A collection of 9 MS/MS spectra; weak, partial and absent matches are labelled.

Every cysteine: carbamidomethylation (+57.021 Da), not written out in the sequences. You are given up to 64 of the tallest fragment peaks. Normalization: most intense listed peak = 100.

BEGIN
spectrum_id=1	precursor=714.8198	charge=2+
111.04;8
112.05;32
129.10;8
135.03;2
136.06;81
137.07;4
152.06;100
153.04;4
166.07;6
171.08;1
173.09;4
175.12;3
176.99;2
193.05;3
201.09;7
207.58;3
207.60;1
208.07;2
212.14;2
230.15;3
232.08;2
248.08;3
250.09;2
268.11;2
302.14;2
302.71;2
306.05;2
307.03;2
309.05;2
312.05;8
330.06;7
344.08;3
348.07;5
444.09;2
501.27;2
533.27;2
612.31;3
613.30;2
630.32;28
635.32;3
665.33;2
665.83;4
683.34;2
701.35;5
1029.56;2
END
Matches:
  AETSTKT[Phospho]PPSSSR: leaning
  AETST[Phospho]KTPPSSSR: doubtful
The site of the modification is ambiguous.
Fragment annotation under the best match:
173.09: a2
175.12: y1
201.09: b2
302.14: b3
533.27: y5
612.31: y6-H2O
613.30: y6-NH3
630.32: y6
665.83: prec-H3PO4++
701.35: b7-H3PO4

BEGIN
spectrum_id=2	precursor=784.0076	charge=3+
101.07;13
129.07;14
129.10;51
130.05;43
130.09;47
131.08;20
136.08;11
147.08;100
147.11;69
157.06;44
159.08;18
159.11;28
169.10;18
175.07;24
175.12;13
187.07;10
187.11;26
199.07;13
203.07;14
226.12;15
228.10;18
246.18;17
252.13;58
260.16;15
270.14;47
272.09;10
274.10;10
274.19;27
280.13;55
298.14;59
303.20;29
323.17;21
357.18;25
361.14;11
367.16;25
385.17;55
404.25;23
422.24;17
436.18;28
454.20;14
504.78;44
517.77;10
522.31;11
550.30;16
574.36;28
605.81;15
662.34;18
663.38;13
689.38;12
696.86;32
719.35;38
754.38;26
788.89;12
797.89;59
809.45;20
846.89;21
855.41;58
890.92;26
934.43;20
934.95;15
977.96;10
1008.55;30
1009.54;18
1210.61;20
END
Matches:
  [Gln->pyro-Glu]-QSVSSADSDS[Phospho]LSDYRDGLTGVK: confident
Chemical formula: C93H149N26O43P
Stretches of unproven order: Q1-S2, S5-D7, S8-S10, S12-D13, Y14-R15, G17-L18
Fragment annotation:
101.07: Q immonium
129.10: y1-H2O
130.09: y1-NH3
131.08: internal-SA-CO
136.08: Y immonium
147.08: internal-SS-CO
147.11: y1
157.06: internal-SS-H2O
159.08: internal-SA
159.11: internal-SV-CO
169.10: internal-SV-H2O
175.07: internal-SS
187.07: internal-AD
187.11: internal-SV
199.07: b2
203.07: internal-DS
246.18: y2
270.14: a3
274.10: internal-SAD
280.13: b3-H2O
298.14: b3
303.20: y3
357.18: a4
361.14: internal-SSAD
367.16: b4-H2O
385.17: b4
404.25: y4
454.20: b5-H2O
504.78: y9++
574.36: y6
605.81: y11++
662.34: y12++
689.38: y7
696.86: y13-H3PO4++
754.38: y14-H3PO4++
797.89: y15-H3PO4++
846.89: y15++
855.41: y16-H3PO4++
890.92: y17-H3PO4++
934.43: y18-H3PO4++
977.96: y19-H3PO4++
1008.55: y9
1210.61: y11

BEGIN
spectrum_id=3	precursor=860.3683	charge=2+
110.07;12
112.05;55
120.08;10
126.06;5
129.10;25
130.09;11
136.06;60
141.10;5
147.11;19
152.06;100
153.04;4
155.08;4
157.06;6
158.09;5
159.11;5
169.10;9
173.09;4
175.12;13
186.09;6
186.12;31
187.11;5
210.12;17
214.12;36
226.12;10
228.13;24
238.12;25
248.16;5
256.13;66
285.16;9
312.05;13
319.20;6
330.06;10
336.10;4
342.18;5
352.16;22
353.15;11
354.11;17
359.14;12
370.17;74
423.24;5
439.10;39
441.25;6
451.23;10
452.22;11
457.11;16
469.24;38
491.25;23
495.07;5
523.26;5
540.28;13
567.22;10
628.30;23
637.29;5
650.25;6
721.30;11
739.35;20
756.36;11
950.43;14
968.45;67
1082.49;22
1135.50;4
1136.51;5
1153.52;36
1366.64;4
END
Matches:
  S[Phospho]SVNVANPDQHGDATK: leaning
  SS[Phospho]VNVANPDQHGDATK: doubtful
The site of the modification is ambiguous.
Fragment annotation under the best match:
110.07: H immonium
129.10: y1-H2O
130.09: y1-NH3
147.11: y1
155.08: internal-AT-H2O
157.06: b2-H3PO4
158.09: internal-AN-CO
159.11: internal-SV-CO
169.10: internal-SV-H2O
173.09: internal-AT
186.09: internal-AN
186.12: internal-VN-CO
187.11: internal-SV
214.12: internal-VN
248.16: y2
256.13: b3-H3PO4
319.20: y3
336.10: b3-H2O
354.11: b3
370.17: b4-H3PO4
469.24: b5-H3PO4
491.25: y5
540.28: b6-H3PO4
567.22: b5
628.30: y6
650.25: internal-PDQHGD
756.36: y7
950.43: y9-H2O
968.45: y9
1082.49: y10
1153.52: y11
1366.64: y13

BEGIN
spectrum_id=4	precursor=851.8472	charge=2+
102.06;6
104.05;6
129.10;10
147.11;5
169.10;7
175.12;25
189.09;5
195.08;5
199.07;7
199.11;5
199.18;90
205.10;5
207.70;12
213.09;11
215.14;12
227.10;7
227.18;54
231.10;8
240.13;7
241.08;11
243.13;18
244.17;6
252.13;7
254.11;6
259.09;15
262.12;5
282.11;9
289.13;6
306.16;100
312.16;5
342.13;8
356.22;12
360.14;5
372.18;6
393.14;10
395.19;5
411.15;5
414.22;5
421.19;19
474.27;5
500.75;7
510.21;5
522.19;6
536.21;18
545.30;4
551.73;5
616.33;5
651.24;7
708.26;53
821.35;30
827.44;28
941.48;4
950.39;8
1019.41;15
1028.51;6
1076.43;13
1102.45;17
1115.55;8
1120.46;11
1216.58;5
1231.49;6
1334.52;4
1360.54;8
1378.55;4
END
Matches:
  LLEETS[Phospho]ELGDDDMR: confident
Chemical formula: C65H108N17O32PS
Stretches of unproven order: E4-S6
Fragment annotation:
102.06: E immonium
104.05: M immonium
175.12: y1
199.18: a2
213.09: internal-ET-H2O
215.14: internal-LE-CO
227.18: b2
231.10: internal-ET
241.08: internal-EE-H2O
243.13: internal-LE
259.09: internal-EE
289.13: y2-NH3
306.16: y2
342.13: internal-EET-H2O
356.22: b3
360.14: internal-EET
372.18: internal-LEE
421.19: y3
510.21: y9-H3PO4++
536.21: y4
651.24: y5
708.26: y6
821.35: y7
950.39: y8
1019.41: y9-H3PO4
1120.46: y10-H3PO4
1378.55: y12-H3PO4

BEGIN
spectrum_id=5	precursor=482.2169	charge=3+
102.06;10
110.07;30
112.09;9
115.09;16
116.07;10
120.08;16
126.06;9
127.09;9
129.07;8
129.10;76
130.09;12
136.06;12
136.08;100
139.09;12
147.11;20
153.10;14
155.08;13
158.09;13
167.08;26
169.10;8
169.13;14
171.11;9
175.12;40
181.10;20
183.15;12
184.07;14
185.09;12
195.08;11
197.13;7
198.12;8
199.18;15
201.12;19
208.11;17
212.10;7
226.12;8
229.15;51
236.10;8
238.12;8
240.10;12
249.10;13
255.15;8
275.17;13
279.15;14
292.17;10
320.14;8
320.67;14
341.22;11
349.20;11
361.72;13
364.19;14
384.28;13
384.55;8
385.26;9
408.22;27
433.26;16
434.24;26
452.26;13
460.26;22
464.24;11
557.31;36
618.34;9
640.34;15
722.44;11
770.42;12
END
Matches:
  YKS[Phospho]PS[Phospho]PQRPPK: confident
Chemical formula: C58H95N17O22P2
Stretches of unproven order: Y1-K2, S3-S5, P6-R8
Fragment annotation:
112.09: R-NH3 immonium
129.10: y1-H2O
130.09: y1-NH3
136.08: Y immonium
147.11: y1
171.11: y3++
181.10: b3-H3PO4++
292.17: b2
341.22: y3
361.72: y6++
722.44: y6

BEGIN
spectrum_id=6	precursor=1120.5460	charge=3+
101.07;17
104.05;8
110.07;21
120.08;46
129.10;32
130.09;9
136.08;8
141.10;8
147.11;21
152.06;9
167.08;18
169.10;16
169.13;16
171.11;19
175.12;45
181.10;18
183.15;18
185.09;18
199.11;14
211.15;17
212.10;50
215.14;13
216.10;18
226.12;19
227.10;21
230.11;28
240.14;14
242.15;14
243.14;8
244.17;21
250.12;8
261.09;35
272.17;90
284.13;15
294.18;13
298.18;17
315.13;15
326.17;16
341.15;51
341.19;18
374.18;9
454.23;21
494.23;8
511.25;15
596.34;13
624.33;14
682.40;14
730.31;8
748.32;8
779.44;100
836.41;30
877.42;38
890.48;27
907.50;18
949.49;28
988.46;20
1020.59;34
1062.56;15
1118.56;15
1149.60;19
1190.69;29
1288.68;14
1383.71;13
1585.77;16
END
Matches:
  MEIDTSAPTILESTEPNELGIIQPEVIS[Phospho]PR: fairly confident
Chemical formula: C142H236N35O54PS
Stretches of unproven order: M1-E2, D4-A7, P8-L19, G20-I21, I22-Q23, P24-S28
Fragment annotation:
101.07: Q immonium
104.05: M immonium
175.12: y1
261.09: b2
272.17: y2
326.17: internal-PEV
341.15: internal-EPN
341.19: y3-H3PO4
374.18: b3
454.23: internal-PNEL
494.23: y8-H2O++
511.25: internal-PNELG
624.33: internal-PNELGI
682.40: y6-H3PO4
730.31: b7-H2O
748.32: b7
779.44: y7-H3PO4
877.42: y7
907.50: y8-H3PO4
988.46: y8-NH3
1020.59: y9-H3PO4
1118.56: y9
1190.69: y11-H3PO4
1288.68: y11

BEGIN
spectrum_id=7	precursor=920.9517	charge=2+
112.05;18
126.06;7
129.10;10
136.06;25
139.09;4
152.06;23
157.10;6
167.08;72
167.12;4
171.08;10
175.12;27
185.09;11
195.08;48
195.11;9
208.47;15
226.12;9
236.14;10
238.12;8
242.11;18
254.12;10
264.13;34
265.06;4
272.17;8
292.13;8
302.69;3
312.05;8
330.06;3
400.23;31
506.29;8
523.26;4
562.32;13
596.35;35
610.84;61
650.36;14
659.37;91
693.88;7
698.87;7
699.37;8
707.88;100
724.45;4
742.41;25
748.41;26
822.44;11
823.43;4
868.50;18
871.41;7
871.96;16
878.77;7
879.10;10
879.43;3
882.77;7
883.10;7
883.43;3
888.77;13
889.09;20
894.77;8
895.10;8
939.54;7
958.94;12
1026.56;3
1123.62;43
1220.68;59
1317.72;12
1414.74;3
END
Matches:
  STAPS[Phospho]PPPSAGSKPVPQR: confident
Chemical formula: C76H126N23O28P
Stretches of unproven order: S1-S5, G11-S12, P14-V15, P16-Q17
Fragment annotation:
157.10: internal-PS-CO
167.08: internal-PS-H2O
167.12: internal-PP-CO
171.08: b2-H2O
175.12: y1
185.09: internal-PS
195.11: internal-PP
226.12: internal-PQ
242.11: b3-H2O
265.06: internal-PS[Phospho]
400.23: y3
523.26: b6-H3PO4
562.32: y11++
596.35: y5
610.84: y12++
650.36: y13-H2O++
659.37: y13++
693.88: y14-H3PO4++
724.45: y6
742.41: y15-H3PO4++
868.50: y8
871.96: prec-H3PO4++
939.54: y9
1026.56: y10
1123.62: y11
1220.68: y12
1317.72: y13

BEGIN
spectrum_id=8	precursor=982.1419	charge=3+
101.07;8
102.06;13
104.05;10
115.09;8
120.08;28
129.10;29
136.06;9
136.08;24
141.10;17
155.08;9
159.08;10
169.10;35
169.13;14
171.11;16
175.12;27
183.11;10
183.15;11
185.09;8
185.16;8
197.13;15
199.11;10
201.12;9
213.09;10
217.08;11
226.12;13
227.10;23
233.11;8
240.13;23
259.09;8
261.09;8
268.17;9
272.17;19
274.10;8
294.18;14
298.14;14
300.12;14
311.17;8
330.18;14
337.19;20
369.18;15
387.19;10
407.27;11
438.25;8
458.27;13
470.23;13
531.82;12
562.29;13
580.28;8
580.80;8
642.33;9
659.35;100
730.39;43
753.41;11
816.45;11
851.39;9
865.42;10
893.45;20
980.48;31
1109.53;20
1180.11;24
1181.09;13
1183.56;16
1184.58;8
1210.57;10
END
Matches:
  LGTDTPPVRPVSAYS[Phospho]LTESYAPGAGTTR: tentative
  LGTDTPPVRPVS[Phospho]AYSLTESYAPGAGTTR: doubtful
  LGTDT[Phospho]PPVRPVSAYSLTESYAPGAGTTR: doubtful
The site of the modification is ambiguous.
Fragment annotation under the best match:
102.06: E immonium
136.08: Y immonium
141.10: internal-AP-CO
155.08: internal-PG
159.08: internal-GT
169.10: internal-AP
169.13: internal-PV-CO
171.11: b2
175.12: y1
197.13: internal-PV
199.11: internal-TP
217.08: internal-TD
226.12: internal-APG
274.10: internal-GTD
294.18: internal-PPV
330.18: y7++
369.18: b4-H2O
387.19: b4
470.23: b5-H2O
562.29: y6
659.35: y7
730.39: y8
893.45: y9
980.48: y10
1109.53: y11
1180.11: y23-H3PO4++
1183.56: b22-NH3++
1210.57: y12

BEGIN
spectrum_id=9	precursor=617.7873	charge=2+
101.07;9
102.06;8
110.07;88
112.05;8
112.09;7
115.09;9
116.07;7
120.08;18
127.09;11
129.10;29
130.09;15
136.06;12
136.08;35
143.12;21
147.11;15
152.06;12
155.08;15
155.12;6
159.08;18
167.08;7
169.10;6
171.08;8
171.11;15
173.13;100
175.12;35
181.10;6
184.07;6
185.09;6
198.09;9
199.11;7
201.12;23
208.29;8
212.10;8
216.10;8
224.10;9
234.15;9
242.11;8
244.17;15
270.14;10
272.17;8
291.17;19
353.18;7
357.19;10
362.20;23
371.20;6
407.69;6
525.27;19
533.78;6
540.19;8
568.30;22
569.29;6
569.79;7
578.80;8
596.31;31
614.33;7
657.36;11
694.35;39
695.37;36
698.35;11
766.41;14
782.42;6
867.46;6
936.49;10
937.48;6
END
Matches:
  SIS[Phospho]TAVAYAGSK: fairly confident
Chemical formula: C50H84N13O21P
Stretches of unproven order: S1-I2
Fragment annotation:
129.10: y1-H2O
130.09: y1-NH3
136.08: Y immonium
147.11: y1
173.13: a2
198.09: internal-AGS-H2O
201.12: b2
216.10: internal-AGS
234.15: y2
270.14: b3-H3PO4
291.17: y3
362.20: y4
371.20: b4-H3PO4
525.27: y5
596.31: y6
695.37: y7
766.41: y8
867.46: y9
936.49: y10-H3PO4

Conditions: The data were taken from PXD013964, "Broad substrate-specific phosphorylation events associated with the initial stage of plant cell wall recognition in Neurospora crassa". The biological material was derived from Neurospora crassa. Digestion enzyme: trypsin. MS instrument: Q Exactive.